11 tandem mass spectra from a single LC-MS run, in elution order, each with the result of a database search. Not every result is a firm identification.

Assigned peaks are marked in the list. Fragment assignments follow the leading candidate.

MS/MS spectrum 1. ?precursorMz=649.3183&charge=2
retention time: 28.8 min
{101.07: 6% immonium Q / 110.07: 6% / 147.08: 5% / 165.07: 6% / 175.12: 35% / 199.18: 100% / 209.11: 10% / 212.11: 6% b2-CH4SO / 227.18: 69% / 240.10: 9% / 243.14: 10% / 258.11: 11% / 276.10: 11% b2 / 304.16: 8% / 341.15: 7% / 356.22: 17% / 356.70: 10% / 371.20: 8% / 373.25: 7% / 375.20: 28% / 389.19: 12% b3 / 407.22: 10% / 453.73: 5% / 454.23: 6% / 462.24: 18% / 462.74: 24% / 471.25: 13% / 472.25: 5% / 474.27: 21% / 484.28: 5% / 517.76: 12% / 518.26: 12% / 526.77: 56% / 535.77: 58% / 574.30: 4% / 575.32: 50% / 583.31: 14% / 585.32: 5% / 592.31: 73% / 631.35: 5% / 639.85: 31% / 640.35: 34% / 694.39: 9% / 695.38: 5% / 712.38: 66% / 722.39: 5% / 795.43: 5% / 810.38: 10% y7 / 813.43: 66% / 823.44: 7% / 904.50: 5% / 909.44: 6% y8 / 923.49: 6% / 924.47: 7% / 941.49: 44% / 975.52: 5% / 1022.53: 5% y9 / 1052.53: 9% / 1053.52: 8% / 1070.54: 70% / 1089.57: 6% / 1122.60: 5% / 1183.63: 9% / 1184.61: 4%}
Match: M[+15.9949]QLVTASEM[+15.9949]QK, probable, 90%
Mass error: +12.8 ppm
Order taken from the database: M1-Q2, T5-K11
Likely interfering peptide: ILEQTHTVAER [z=2] - y1 at 175.12, b2 at 227.18, y2 at 304.16, b3 at 356.22, y3 at 375.20, y4 at 474.27, b4 at 484.28, y5 at 575.32, y6 at 712.38, b6 at 722.39, y7 at 813.43, b7 at 823.44, y8 at 941.49, y9 at 1070.54, y10 at 1183.63

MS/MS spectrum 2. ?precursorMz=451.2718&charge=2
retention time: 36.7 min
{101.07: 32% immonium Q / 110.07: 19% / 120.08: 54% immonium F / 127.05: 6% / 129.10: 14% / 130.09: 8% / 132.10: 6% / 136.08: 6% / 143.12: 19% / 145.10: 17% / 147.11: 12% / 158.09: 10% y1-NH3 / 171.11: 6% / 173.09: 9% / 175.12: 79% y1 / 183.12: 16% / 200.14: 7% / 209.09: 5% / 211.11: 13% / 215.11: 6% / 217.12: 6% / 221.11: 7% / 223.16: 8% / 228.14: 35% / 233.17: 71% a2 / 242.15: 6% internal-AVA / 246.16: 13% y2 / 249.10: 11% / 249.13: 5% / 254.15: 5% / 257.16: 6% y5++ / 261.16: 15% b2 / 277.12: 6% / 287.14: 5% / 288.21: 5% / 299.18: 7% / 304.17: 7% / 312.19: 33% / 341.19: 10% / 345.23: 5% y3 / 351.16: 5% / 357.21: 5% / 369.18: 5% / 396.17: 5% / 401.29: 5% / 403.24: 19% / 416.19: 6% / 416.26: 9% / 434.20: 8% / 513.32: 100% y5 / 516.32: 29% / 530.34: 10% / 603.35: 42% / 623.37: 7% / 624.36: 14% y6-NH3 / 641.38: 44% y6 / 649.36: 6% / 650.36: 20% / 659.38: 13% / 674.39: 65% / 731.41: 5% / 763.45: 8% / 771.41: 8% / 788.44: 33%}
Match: FIQPAVAR, confident, 99%
Mass error: +12.1 ppm
Order taken from the database: F1-I2, P4-A5
Likely interfering peptide: LNASLVER [z=2] - b2 at 228.14, b3 at 299.18, y2 at 304.17, y3 at 403.24, y4 at 516.32, y5 at 603.35, y6 at 674.39, y7 at 788.44

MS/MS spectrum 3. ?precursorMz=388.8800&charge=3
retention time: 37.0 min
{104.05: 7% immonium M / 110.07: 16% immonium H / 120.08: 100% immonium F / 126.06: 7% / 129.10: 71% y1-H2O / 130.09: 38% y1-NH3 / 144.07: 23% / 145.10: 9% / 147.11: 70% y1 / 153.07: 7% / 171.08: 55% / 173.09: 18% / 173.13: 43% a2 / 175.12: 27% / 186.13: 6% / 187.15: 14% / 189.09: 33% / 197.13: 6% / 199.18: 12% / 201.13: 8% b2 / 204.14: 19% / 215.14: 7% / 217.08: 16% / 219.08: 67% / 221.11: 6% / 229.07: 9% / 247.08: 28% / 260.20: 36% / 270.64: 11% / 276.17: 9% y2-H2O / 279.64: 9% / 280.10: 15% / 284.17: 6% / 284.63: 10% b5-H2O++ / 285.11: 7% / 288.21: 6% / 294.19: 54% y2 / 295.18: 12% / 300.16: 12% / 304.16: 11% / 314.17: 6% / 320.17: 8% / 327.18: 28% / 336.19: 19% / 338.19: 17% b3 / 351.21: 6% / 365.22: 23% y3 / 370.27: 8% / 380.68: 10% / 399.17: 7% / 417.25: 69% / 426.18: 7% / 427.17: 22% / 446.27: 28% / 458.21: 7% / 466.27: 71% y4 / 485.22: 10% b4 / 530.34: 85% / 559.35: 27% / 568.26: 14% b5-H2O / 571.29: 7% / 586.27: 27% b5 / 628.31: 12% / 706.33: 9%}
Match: SLHM[+15.9949]TITAFK, confident, 99%
Mass error: +14.8 ppm
Source protein: DNA-directed RNA polymerase subunit alpha (rpoA, A0AB35G077)
Location: 133-142
Organism: Leuconostoc gelidum
Order taken from the database: S1-L2

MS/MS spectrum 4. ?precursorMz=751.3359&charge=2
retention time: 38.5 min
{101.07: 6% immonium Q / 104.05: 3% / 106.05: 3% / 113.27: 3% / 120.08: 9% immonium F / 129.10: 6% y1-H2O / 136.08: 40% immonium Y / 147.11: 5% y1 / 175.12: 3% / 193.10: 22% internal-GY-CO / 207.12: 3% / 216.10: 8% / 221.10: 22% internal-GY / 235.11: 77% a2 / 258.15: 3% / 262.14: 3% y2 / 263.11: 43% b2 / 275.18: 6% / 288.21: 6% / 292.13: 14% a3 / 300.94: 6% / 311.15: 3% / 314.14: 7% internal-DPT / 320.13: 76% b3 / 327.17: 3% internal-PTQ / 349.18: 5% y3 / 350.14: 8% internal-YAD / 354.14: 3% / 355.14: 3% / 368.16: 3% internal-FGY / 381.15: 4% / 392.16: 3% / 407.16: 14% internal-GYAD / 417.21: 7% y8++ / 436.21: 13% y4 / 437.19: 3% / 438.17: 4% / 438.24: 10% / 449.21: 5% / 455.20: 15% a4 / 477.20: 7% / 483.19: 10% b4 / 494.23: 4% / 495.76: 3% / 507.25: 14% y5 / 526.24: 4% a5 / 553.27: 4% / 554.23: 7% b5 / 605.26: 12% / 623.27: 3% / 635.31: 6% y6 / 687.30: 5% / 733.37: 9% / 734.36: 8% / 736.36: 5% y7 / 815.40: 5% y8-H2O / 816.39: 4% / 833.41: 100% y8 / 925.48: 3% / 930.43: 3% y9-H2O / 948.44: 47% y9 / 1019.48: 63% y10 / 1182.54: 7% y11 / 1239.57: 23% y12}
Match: DFGYADPTQASSDK, confident, 99%
Mass error: +13.6 ppm
Source protein: Cell division protein FtsA (ftsA, A0A9Q3SZT0)
Location: 258-271
Organism: Leuconostoc gasicomitatum
Order taken from the database: D1-F2

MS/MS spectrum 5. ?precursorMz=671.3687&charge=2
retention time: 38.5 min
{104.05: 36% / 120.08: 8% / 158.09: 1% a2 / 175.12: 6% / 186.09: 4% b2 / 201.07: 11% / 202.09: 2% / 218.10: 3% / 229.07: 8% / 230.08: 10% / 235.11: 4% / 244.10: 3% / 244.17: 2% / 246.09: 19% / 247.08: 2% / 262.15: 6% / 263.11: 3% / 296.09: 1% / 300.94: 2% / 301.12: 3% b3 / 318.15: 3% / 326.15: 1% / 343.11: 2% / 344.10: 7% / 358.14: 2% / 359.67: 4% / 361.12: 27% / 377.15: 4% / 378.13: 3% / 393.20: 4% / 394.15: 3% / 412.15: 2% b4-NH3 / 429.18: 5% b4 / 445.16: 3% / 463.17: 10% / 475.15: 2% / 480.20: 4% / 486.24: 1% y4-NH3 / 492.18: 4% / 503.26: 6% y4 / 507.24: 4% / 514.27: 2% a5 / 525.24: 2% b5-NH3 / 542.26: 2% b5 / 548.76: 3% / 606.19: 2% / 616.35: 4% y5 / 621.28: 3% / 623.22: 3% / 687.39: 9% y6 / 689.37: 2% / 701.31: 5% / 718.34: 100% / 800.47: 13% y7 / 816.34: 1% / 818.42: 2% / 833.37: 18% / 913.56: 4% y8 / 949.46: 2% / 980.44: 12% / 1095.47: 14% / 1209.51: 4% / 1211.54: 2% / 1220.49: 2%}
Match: ANDQIIAINNQK, probable, 90%
Mass error: +13.4 ppm
Order taken from the database: A1-N2, N9-K12
Likely interfering peptide: MNDFDPNNMSR [z=2] - y1 at 175.12, b2 at 246.09, y2 at 262.15, b3 at 361.12, y3 at 393.20, y4 at 507.24, y5 at 621.28, b5 at 623.22, y6 at 718.34, y7 at 833.37, y8 at 980.44, y9 at 1095.47, y10 at 1209.51

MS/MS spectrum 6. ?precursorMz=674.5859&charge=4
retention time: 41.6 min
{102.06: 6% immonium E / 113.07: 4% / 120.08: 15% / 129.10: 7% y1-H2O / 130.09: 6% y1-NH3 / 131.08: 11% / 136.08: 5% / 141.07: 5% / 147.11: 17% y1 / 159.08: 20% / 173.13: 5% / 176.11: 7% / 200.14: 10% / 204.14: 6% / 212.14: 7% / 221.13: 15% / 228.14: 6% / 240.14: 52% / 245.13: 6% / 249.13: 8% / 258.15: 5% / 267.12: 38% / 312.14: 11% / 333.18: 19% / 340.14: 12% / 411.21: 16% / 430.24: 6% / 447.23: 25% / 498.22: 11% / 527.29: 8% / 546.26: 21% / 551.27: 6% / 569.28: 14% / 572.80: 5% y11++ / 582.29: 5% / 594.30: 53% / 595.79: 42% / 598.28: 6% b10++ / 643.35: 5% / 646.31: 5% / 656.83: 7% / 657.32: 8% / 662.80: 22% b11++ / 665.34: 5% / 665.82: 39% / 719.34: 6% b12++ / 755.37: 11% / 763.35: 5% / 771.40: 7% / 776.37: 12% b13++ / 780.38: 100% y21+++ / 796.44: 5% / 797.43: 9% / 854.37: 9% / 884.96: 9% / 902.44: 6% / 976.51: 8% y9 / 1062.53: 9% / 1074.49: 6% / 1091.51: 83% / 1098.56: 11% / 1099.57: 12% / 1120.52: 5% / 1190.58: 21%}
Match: RLSDVHDQDEEINPADGQELSSIK, probable, 90%
Mass error: +15.3 ppm
Source protein: ABC transporter ATP-binding protein (C122C_0973, A0A9Q3XTC2)
Location: 328-351
Organism: Leuconostoc gasicomitatum
Order taken from the database: R1-S3, D4-E10, P14-A15, D16-I23

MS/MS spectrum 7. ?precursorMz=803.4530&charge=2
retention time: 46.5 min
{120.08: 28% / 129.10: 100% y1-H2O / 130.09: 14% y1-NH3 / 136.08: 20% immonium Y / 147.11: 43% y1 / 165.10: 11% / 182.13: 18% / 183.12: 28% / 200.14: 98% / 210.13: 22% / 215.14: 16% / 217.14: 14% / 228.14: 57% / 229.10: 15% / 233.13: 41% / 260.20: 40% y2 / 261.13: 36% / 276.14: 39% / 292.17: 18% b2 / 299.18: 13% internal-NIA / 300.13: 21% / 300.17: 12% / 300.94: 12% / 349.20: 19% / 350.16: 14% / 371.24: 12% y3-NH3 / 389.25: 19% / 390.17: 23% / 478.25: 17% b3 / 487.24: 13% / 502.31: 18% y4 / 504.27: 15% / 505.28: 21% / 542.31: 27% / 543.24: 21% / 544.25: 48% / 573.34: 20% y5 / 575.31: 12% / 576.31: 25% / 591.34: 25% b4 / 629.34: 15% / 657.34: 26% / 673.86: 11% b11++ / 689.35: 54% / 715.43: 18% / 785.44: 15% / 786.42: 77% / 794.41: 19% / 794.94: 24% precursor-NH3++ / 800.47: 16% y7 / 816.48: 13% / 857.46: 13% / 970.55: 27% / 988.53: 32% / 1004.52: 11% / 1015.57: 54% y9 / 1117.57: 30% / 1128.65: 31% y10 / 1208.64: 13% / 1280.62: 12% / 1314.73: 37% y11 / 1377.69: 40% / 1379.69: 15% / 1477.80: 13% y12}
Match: KYWLSQNIANQIK, confident, 99%
Mass error: +14.9 ppm
Source protein: Pore-forming protein (C122C_0331, A0A9Q3SUL5)
Location: 109-121
Organism: Leuconostoc gasicomitatum
Order taken from the database: S5-Q6, N7-I8, N10-Q11
Likely interfering peptide: QVPYEGDTPVAVAMK [z=2] - b2 at 228.14, y3 at 349.20, y7 at 715.43, y8 at 816.48, y10 at 988.53, y11 at 1117.57, y13 at 1377.69

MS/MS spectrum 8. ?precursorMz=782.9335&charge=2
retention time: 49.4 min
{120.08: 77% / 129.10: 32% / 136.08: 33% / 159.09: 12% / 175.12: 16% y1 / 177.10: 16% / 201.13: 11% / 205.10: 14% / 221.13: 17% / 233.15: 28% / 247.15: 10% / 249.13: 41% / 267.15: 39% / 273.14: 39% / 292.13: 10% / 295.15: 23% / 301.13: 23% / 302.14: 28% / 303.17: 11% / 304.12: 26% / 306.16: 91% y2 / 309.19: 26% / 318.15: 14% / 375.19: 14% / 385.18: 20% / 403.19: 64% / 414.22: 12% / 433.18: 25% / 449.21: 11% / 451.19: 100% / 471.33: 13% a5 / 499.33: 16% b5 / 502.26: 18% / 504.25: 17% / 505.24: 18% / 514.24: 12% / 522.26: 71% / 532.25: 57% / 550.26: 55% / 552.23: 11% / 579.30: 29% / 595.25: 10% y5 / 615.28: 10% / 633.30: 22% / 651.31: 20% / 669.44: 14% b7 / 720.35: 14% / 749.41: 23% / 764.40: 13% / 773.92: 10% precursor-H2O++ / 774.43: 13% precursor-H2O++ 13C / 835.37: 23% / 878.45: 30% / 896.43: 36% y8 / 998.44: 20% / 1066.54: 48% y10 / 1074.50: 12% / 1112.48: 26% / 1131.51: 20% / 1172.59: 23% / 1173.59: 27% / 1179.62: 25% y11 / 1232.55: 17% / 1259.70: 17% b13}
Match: KSGLLGLSTISSDMR, possible, 45% / KSGLLGISTISSDMR, possible, 45%

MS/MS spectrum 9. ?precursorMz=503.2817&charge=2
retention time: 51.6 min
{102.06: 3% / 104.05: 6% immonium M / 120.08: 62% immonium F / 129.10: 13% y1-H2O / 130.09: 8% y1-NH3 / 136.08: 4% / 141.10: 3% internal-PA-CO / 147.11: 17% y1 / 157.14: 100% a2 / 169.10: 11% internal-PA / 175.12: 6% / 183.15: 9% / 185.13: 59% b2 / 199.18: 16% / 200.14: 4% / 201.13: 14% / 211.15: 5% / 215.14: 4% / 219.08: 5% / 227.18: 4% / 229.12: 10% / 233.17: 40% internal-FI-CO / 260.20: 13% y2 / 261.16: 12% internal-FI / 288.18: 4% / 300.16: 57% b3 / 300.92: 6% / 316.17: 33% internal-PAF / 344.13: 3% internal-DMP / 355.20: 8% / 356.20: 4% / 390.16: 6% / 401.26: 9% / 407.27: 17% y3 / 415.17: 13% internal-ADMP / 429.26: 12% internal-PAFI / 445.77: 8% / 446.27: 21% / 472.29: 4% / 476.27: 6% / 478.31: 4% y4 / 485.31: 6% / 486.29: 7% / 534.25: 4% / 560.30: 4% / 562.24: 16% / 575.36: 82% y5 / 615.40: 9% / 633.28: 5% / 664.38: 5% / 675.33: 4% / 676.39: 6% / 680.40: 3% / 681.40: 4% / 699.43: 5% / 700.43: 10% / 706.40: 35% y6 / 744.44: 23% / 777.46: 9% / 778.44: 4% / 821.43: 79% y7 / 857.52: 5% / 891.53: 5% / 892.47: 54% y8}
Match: LADMPAFIK, confident, 99%
Mass error: +12.3 ppm
Source protein: 3-dehydroquinate synthase (aroB, A0A9Q3XTE4)
Location: 345-353
Organism: Leuconostoc gasicomitatum
Order taken from the database: none

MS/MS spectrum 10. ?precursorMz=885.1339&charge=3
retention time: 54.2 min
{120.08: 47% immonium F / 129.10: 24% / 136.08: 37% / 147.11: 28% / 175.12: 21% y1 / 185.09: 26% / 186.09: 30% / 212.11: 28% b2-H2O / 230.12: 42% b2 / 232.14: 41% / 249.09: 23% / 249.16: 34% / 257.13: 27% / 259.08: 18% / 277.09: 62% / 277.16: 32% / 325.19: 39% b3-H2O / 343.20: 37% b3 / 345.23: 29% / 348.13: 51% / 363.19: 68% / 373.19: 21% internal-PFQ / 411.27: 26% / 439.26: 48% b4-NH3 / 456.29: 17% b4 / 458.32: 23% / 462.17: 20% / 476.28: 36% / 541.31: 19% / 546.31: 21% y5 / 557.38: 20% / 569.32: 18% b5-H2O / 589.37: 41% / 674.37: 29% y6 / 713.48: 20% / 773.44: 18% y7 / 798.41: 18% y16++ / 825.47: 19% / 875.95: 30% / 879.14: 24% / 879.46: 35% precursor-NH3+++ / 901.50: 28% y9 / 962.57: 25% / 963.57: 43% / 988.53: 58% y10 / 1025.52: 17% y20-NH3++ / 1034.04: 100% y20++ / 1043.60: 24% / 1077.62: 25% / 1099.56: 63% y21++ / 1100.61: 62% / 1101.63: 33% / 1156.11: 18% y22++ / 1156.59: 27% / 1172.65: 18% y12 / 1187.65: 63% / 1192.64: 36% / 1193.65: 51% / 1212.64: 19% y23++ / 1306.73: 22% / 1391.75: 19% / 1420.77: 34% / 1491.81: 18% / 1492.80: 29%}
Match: QTLIMPFQVHNGDAISGAVQSVNAR, probable, 90%
Mass error: +13.4 ppm
Source protein: Uncharacterized protein (C122C_1230, A0A9Q3XTX5)
Location: 42-66
Organism: Leuconostoc gasicomitatum
Order taken from the database: Q1-T2, P6-V9, H10-D13, A14-I15, G17-A18, S21-A24
Likely interfering peptide: YLTGFSGGTGDGVVIIGR [z=2] - y2 at 232.14, b2 at 277.16, y3 at 345.23, y4 at 458.32, y5 at 557.38, y7 at 713.48, y11 at 1043.60, y13 at 1187.65, y15 at 1391.75, y16 at 1492.80

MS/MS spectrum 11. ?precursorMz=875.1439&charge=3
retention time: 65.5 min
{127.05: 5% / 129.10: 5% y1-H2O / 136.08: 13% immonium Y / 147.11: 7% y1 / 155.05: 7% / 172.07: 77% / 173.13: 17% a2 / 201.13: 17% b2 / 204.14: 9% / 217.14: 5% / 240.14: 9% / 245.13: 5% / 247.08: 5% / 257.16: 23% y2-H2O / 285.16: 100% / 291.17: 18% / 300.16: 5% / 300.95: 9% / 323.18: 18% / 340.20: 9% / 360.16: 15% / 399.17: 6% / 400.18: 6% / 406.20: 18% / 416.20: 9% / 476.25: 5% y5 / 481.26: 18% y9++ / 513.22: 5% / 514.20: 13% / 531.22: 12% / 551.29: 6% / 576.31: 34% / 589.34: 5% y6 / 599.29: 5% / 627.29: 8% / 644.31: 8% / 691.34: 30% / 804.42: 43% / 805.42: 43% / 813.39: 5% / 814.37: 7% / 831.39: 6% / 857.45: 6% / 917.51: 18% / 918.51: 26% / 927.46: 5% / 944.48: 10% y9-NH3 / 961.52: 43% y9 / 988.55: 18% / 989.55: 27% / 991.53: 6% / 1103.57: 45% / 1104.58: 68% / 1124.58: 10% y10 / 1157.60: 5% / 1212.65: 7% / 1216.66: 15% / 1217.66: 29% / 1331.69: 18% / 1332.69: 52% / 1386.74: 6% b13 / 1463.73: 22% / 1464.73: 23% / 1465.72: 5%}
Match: SILDTLGMLNKAELYPFQLSGGQK, probable, 90%
Mass error: +14.1 ppm
Source protein: Amino acid ABC transporter ATP-binding protein (KII88_03190, A0AB35FYW8)
Location: 116-139
Organism: Leuconostoc gelidum
Order taken from the database: S1-I2, L3-E13, P16-Q18, S20-Q23

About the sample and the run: Five meat-spoiling bacteria (Brochothrix thermosphacta and four lactic acid bacteria of the genera Carnobacterium and Leuconostoc) were grown in a meat simulation medium under constant aeration with air, 100% N2, 30% CO2/70% O2 or 30% CO2/70% N2. The study asks how oxygen and carbon dioxide reshape each species' proteome, using label-free quantitative proteomics of exponential-phase cells from triplicate cultures. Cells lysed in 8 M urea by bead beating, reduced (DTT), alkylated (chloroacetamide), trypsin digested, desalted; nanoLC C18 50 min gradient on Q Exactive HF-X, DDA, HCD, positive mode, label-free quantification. Conditions of this sample: material: bacterial cells; medium: meat simulation medium; time: exponential growth phase. Enzyme used for proteolysis: trypsin. Acquired on Q Exactive HF-X with HCD.